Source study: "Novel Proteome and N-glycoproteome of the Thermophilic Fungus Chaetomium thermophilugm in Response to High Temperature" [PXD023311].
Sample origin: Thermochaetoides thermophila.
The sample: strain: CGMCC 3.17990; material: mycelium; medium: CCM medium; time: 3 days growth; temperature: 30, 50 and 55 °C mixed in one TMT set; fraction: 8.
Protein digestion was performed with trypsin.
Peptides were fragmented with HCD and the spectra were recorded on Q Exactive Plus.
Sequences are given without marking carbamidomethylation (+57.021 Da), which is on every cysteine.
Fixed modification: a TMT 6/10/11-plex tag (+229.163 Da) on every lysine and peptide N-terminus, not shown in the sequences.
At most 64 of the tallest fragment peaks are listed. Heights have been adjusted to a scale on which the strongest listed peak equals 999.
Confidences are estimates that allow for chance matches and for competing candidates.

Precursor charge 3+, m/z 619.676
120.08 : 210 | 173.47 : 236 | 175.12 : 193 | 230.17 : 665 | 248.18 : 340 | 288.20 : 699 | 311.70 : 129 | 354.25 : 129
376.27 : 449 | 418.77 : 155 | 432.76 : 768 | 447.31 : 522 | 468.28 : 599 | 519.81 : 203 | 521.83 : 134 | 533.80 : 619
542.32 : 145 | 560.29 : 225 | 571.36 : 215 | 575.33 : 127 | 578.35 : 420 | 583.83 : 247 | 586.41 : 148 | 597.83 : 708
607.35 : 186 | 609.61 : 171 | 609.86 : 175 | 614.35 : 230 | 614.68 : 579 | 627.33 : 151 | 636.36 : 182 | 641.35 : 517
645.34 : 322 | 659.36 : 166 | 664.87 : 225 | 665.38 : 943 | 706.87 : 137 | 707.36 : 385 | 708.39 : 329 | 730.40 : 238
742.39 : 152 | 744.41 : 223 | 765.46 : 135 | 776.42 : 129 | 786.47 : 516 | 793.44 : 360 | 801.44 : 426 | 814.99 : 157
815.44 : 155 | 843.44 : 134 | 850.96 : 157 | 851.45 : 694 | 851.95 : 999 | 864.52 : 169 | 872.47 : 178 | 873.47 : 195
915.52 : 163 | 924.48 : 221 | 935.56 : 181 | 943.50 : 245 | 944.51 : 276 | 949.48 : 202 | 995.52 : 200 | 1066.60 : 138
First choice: QEASVAGAIAAAHYIR, 0.99
Calculated mass: 1856.0107 Da
Bond coverage: 10 of 15
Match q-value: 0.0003
From protein: Fructose-bisphosphate aldolase (CTHT_0050360, G0SD09)
Protein's organism: Chaetomium thermophilum
Ion assignments:
120.08 : 210 "n/a" | 173.47 : 236 "n/a" | 175.12 : 193 "y1" | 230.17 : 665 "cleaved tag" | 248.18 : 340 "n/a" | 288.20 : 699 "y2" | 311.70 : 129 "n/a" | 354.25 : 129 "n/a"
376.27 : 449 "n/a" | 418.77 : 155 "n/a" | 432.76 : 768 "n/a" | 447.31 : 522 "n/a" | 468.28 : 599 "n/a" | 519.81 : 203 "n/a" | 521.83 : 134 "n/a" | 533.80 : 619 "n/a"
542.32 : 145 "n/a" | 560.29 : 225 "n/a" | 571.36 : 215 "n/a" | 575.33 : 127 "n/a" | 578.35 : 420 "n/a" | 583.83 : 247 "n/a" | 586.41 : 148 "n/a" | 597.83 : 708 "n/a"
607.35 : 186 "n/a" | 609.61 : 171 "n/a" | 609.86 : 175 "n/a" | 614.35 : 230 "n/a" | 614.68 : 579 "n/a" | 627.33 : 151 "b4-H2O" | 636.36 : 182 "n/a" | 641.35 : 517 "n/a"
645.34 : 322 "b4" | 659.36 : 166 "y5" | 664.87 : 225 "n/a" | 665.38 : 943 "n/a" | 706.87 : 137 "n/a" | 707.36 : 385 "n/a" | 708.39 : 329 "n/a" | 730.40 : 238 "y6"
742.39 : 152 "n/a" | 744.41 : 223 "b5" | 765.46 : 135 "n/a" | 776.42 : 129 "n/a" | 786.47 : 516 "n/a" | 793.44 : 360 "n/a" | 801.44 : 426 "y7" | 814.99 : 157 "n/a"
815.44 : 155 "b6" | 843.44 : 134 "n/a" | 850.96 : 157 "n/a" | 851.45 : 694 "n/a" | 851.95 : 999 "n/a" | 864.52 : 169 "n/a" | 872.47 : 178 "b7" | 873.47 : 195 "b7 isotope"
915.52 : 163 "n/a" | 924.48 : 221 "n/a" | 935.56 : 181 "n/a" | 943.50 : 245 "b8" | 944.51 : 276 "b8 isotope" | 949.48 : 202 "n/a" | 995.52 : 200 "n/a" | 1066.60 : 138 "n/a"